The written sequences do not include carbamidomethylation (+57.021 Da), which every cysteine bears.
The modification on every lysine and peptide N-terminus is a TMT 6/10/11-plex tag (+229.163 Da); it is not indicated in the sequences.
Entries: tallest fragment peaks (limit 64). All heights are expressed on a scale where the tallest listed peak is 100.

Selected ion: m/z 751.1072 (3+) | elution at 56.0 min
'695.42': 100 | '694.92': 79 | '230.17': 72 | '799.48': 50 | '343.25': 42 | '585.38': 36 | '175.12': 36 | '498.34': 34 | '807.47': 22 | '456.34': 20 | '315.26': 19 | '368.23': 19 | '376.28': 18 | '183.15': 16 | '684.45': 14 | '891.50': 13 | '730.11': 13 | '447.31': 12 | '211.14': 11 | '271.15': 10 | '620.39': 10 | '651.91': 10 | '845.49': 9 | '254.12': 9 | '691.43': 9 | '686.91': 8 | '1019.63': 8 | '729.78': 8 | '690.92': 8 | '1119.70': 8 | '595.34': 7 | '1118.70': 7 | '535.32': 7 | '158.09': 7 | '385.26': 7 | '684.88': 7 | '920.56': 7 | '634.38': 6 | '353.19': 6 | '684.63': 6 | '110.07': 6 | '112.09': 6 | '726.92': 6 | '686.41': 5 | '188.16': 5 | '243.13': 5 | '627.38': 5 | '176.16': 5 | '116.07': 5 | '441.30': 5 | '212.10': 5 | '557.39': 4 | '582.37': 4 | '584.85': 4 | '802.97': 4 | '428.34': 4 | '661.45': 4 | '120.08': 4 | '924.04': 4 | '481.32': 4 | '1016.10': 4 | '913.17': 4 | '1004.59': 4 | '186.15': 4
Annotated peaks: 175.12 y1 +R, 385.26 y3 +PI, 498.34 y4 +L, 627.38 y5 +E, 726.92 y12^2+, 343.25 b1 +L, 456.34 b2 +L, 585.38 b3 +E, 684.45 b4 +V, 799.48 b5 +D, 535.32 b7^2+ +NR, 584.85 b8^2+ +V, 634.38 b9^2+ +V, 690.92 b10^2+ +L, 158.09 y1-17, 368.23 y3-17, 481.32 y4-17, 807.47 y7-64, 920.56 y8-64, 1019.63 y9-64, 1118.70 y10-64, 694.92 y12-64^2+, 315.26 a1, 428.34 a2, 557.39 a3, 729.78 prec-64^3+, 112.09 imm R-17, 230.17 whole tag, 691.43 b10^2+ iso1, 695.42 y12-64^2+ iso1, 730.11 prec-64^3+ iso1, 1119.70 y10-64 iso1
Proposed sequence: LLEVDNRVVLPM(+15.99)ELPIR
Confidence: 99%
PTMs: oxidation on M12; Calculated monoisotopic mass: 2250.2973 Da; Precursor error: +1.1 ppm; Bond coverage: 13 of 16; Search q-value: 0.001

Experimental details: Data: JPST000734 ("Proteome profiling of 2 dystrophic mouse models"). The biological material was derived from Mus musculus. Recorded for this sample: strain: C57BL/6 background; material: tibialis anterior muscle; health: mixed: healthy and Duchenne muscular dystrophy models; time: 80 weeks of age; multiplexed genotypes: wild type, mdx, mdx52 (3 mice each); fraction: IEF fraction 53. The protein sample was treated with trypsin for digestion. Tandem mass spectra were obtained on Q Exactive by means of HCD fragmentation.